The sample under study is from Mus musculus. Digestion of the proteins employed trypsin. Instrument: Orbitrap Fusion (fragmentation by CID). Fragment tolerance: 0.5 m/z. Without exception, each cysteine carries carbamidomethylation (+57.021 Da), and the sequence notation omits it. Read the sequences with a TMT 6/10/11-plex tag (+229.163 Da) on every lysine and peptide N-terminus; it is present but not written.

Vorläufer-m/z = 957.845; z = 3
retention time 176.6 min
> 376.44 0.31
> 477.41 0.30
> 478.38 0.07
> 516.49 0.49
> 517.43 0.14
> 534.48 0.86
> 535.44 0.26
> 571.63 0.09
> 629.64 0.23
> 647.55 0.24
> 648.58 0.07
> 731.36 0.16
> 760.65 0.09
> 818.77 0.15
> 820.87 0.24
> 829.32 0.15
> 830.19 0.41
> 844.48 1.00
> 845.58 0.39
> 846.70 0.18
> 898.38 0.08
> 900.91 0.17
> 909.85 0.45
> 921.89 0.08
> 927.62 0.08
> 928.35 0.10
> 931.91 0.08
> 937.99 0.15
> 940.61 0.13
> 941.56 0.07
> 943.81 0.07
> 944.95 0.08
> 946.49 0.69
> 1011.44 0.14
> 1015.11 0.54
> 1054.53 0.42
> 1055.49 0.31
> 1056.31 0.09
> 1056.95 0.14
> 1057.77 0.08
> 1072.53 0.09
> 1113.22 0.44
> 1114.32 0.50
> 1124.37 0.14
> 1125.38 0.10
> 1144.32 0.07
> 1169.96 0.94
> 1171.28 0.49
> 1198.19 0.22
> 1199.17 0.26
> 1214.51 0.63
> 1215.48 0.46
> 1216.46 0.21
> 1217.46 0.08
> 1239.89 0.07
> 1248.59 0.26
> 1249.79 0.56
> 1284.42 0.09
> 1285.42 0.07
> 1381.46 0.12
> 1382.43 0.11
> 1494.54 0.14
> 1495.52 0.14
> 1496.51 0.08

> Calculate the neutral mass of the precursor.
That works out to 2870.513 Da: (m/z − 1.00728) × 3.

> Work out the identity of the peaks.
| m/z | ion |
|---|---|
| 376.44 | y1 |
| 477.41 | y2 |
| 534.48 | y3 |
| 647.55 | y4 |
| 760.65 | y5 |
| 909.85 | y14++ |
| 571.63 | b3 |
| 731.36 | b4 |
| 844.48 | b5 |
| 1054.53 | b7 |
| 1214.51 | b8 |
| 818.77 | b12++ |
| 1056.95 | b16++ |
| 1113.22 | b17++ |
| 1169.96 | b18++ |
| 1198.19 | b19++ |
| 1248.59 | b20++ |
| 1239.89 | b20-H2O++ |
| 478.38 | y2 isotope |
| 535.44 | y3 isotope |
| 648.58 | y4 isotope |
| 845.58 | b5 isotope |
| 1055.49 | b7 isotope |
| 1215.48 | b8 isotope |

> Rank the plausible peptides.
NNLCLPICPPNIESMEILGTK
Probability: 99%